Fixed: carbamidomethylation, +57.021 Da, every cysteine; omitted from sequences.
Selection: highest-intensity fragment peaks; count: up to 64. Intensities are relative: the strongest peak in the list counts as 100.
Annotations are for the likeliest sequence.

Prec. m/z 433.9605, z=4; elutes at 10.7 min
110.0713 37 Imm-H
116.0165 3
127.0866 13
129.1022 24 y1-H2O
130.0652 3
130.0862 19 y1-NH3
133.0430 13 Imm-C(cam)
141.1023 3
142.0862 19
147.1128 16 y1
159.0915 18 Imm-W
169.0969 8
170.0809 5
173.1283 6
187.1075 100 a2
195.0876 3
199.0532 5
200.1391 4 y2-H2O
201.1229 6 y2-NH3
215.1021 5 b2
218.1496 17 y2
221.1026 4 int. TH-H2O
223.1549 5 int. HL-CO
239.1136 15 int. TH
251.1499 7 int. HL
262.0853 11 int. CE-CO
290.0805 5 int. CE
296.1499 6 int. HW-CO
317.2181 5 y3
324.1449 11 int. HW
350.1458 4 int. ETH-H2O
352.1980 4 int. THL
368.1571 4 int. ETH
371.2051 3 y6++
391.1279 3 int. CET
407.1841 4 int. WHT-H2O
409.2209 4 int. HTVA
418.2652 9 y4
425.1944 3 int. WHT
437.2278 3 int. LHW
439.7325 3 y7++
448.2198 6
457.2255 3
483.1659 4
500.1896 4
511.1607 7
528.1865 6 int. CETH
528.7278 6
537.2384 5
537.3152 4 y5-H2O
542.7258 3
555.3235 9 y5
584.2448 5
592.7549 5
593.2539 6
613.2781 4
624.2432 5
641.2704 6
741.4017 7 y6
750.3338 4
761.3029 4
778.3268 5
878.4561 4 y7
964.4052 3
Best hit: DVCETHLHWHTVAK
Confidence: secure
Not ruled out: none
Modified residues: only the fixed ones; Elemental formula: C76H113N23O22S; Mass error: -1.3 ppm; Source protein: Amyloid-beta precursor protein (APP, P05067); Location: 142-155; Cleavage: one end was not made by the enzyme

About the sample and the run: The origin of the sample is Homo sapiens. Sample conditions: material: conditioned medium; strain: follower subpopulation. Proteolysis: trypsin. Data were collected with HCD fragmentation on Thermo Orbitrap Fusion Lumos Tribrid.